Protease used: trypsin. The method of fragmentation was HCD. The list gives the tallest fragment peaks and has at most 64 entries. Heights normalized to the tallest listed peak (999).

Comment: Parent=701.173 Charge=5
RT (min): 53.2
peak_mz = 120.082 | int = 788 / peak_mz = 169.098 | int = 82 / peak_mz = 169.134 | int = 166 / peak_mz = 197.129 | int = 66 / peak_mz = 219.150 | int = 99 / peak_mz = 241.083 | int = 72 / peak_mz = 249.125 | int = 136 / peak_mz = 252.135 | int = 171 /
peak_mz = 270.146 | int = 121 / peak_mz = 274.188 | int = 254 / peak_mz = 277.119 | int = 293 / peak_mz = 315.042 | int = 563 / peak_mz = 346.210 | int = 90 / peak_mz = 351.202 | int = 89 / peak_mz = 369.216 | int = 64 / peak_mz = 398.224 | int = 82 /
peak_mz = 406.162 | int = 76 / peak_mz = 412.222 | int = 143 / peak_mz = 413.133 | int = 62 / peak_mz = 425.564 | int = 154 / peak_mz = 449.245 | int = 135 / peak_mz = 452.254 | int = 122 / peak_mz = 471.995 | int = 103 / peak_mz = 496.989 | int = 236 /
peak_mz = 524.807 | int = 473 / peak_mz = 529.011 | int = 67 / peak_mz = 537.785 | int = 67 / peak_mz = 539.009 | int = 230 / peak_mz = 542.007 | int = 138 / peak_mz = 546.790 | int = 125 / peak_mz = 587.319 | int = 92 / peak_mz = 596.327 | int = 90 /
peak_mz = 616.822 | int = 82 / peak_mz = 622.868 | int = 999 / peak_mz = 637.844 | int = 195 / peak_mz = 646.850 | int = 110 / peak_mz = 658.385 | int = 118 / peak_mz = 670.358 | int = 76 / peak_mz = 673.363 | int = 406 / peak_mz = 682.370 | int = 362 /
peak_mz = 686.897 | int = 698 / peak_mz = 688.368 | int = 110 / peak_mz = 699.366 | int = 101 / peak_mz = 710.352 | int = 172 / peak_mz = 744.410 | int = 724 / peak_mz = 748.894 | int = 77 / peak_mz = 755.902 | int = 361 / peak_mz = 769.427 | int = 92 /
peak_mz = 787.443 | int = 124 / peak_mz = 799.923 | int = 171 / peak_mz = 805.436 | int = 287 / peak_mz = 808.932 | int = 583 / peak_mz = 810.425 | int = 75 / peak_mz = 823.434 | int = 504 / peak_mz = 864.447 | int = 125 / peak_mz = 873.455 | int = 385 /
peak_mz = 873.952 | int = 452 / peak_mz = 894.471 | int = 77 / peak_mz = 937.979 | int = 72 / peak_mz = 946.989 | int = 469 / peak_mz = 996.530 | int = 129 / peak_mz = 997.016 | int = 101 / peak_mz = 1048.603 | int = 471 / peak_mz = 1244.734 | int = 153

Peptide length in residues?
32 amino acid residues.

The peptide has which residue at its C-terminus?
Lysine [K].

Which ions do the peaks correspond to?
346.21 y3, 1048.60 y9, 524.81 y9^2, 1244.73 y11, 622.87 y11^2, 658.39 y12^2, 686.90 y13^2, 744.41 y14^2, 808.93 y15^2, 873.46 y16^2, 946.99 y17^2, 996.53 y18^2, 710.35 b6, 823.43 b7, 412.22 b7^2, 546.79 b10^2, 596.33 b11^2, 646.85 b12^2, 682.37 b13^2, 755.90 b14^2, 805.44 b15^2, 799.92 y15-18^2, 864.45 y16-18^2, 937.98 y17-18^2, 537.79 b10-18^2, 587.32 b11-18^2, 637.84 b12-18^2, 673.36 b13-18^2, 169.10 int(PA), 169.13 int(PV-28), 197.13 int(PV), 249.13 int(FE-28), 252.14 int(PAT-18), 270.15 int(PAT), 277.12 int(FE), 369.22 int(PATV), 406.16 int(FEE), 120.08 imm(F), 873.95 y16^2 iso1

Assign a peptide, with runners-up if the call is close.
HKSEVEIPATVTAFVFEEDGAPVPALRQHAQK - 0.99

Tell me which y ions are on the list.
y3, y9, y11, y12, y13, y14, y15, y16, y17 and y18.

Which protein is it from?
Beta-adducin (ADD2, P35612), residues 394 to 425.